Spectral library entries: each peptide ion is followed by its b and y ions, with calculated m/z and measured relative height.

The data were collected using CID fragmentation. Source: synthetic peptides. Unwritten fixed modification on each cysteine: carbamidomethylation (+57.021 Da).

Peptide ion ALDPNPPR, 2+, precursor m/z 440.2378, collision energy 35
175.119,14(y1)  185.128,35(b2)  272.172,6(y2)
290.664,59(y5++)  300.155,70(b3)  348.177,52(y6++)
369.224,29(y3)  397.208,12(b4)  404.719,7(y7++)
483.267,6(y4)  511.251,13(b5)  580.320,100(y5)
608.304,4(b6)  695.347,100(y6)  705.357,3(b7)

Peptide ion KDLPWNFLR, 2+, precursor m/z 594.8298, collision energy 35
244.129,10(b2)  288.203,2(y2)  357.213,18(b3)
416.727,10(y6++)  435.271,4(y3)  473.269,8(y7++)
549.314,6(y4)  640.345,1(b5)  735.394,10(y5)
832.446,100(y6)  901.457,1(b7)  945.531,27(y7)
1014.541,4(b8)  1060.557,35(y8)

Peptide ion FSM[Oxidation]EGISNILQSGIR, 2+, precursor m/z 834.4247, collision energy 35
288.203,2(y2)  345.224,6(y3)  382.143,2(b3)
432.257,34(y4)  511.186,6(b4)  560.315,38(y5)
568.207,4(b5)  579.336,2(y11++)  643.857,2(y12++)
673.399,50(y6)  681.291,20(b6)  717.375,16(y13++)
760.891,6(y14++)  768.323,10(b7)  786.483,18(y7)
882.366,5(b8)  900.526,27(y8)  987.558,100(y9)
995.450,21(b9)  1100.642,11(y10)  1108.534,14(b10)
1157.664,26(y11)  1236.593,19(b11)  1286.706,13(y12)
1323.625,6(b12)  1380.646,2(b13)  1493.730,6(b14)

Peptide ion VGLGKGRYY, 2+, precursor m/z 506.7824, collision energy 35
157.097,2(b2)  182.081,4(y1)  228.152,2(b5++)
270.181,3(b3)  327.203,4(b4)  334.714,8(b7++)
343.685,6(y5++)  345.145,4(y2)  372.195,26(y6++)
416.245,14(b8++)  428.737,61(y7++)  455.298,5(b5)
457.248,100(y8++)  501.246,2(y3)  558.267,53(y4)
668.420,4(b7)  686.362,16(y5)  743.383,50(y6)
831.484,3(b8)  856.468,4(y7)  913.489,4(y8)

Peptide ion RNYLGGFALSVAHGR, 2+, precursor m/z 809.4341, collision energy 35
232.140,1(y2)  271.151,3(b2)  369.199,9(y3)
370.214,1(y7++)  404.709,5(b7++)  434.215,5(b3)
440.236,15(y4)  479.267,11(y9++)  496.769,3(b9++)
507.778,2(y10++)  536.288,2(y11++)  539.305,10(y5)
540.285,6(b10++)  547.299,9(b4)  589.819,2(b11++)
592.830,3(y12++)  604.320,8(b5)  625.338,2(b12++)
626.337,22(y6)  661.342,9(b6)  674.362,2(y13++)
693.867,18(b13++)  722.378,31(b14++)  731.383,29(y14++)
739.421,17(y7)  879.447,21(b8)  957.526,13(y9)
992.531,25(b9)  1014.548,20(y10)  1071.569,55(y11)
1079.563,19(b10)  1178.632,37(b11)  1184.653,27(y12)
1249.669,100(b12)  1347.717,36(y13)  1386.728,10(b13)
1443.749,34(b14)  1461.760,63(y14)

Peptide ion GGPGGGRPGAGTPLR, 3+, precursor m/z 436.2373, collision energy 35
269.124,18(b4)  326.146,12(b5)  491.283,24(y10++)
519.794,100(y11++)  548.305,47(y12++)

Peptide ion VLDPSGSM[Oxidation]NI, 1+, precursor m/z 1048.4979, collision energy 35
480.212,2(y4)  512.271,2(b5)  537.234,4(y5)
569.293,2(b6)  624.266,4(y6)  656.325,7(b7)
721.319,100(y7)  803.360,22(b8)  836.345,61(y8)
917.403,26(b9)  949.430,4(y9)

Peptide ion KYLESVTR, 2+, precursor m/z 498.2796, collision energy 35
175.119,2(y1)  276.167,3(y2)  292.166,7(b2)
375.235,3(y3)  405.250,4(b3)  434.232,1(y7++)
462.267,22(y4)  534.292,3(b4)  591.310,28(y5)
704.394,78(y6)  720.393,2(b6)  821.440,2(b7)
867.457,100(y7)

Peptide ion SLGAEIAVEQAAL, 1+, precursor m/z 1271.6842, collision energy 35
571.309,2(b6)  630.346,2(y6)  642.346,5(b7)
701.383,2(y7)  741.414,11(b8)  814.467,2(y8)
870.457,11(b9)  998.515,27(b10)  1069.552,80(b11)
1071.568,2(y11)  1140.589,100(b12)